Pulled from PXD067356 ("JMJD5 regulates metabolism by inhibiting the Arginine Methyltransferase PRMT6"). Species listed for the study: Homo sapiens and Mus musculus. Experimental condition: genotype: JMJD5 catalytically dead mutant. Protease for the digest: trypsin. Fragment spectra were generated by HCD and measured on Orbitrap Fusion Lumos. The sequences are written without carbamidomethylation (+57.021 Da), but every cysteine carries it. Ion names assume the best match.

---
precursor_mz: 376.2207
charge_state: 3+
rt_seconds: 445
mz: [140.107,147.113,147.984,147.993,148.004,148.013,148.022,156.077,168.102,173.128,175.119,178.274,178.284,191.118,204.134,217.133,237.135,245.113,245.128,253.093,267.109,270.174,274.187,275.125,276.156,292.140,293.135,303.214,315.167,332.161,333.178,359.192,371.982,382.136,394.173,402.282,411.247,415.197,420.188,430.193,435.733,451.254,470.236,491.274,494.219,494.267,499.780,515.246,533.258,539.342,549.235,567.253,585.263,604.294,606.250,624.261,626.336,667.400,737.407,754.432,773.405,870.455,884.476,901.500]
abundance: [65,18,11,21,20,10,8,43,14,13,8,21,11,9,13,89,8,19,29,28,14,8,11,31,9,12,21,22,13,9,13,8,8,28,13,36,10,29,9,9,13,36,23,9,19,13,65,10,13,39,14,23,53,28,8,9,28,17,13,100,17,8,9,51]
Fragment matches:
| m/z | ion |
|---|---|
| 147.11 | y1 |
| 270.17 | y4^2 |
| 303.21 | y2 |
| 332.16 | internal PFS |
| 402.28 | y3 |
| 451.25 | y7^2 |
| 499.78 | y8^2 |
| 539.34 | y4 |
| 667.40 | y5 |
| 737.41 | y6-NH3 |
| 754.43 | y6 |
| 884.48 | y7-NH3 |
| 901.50 | y7 |
Call: KPFSQHVRK (almost certain, 99%)
PTMs: none | Elemental formula: C51H83N17O12 | Theoretical neutral mass: 1125.6407 Da | Precursor mass error: -0.4 ppm | Backbone bonds with an ion: 8 of 8 | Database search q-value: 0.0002 | Source protein: Large ribosomal subunit protein eL6 (RPL6, Q02878) | Protein positions: 131-139 | Observed mass: 1125.640 Da | Residues whose order the peaks leave open: none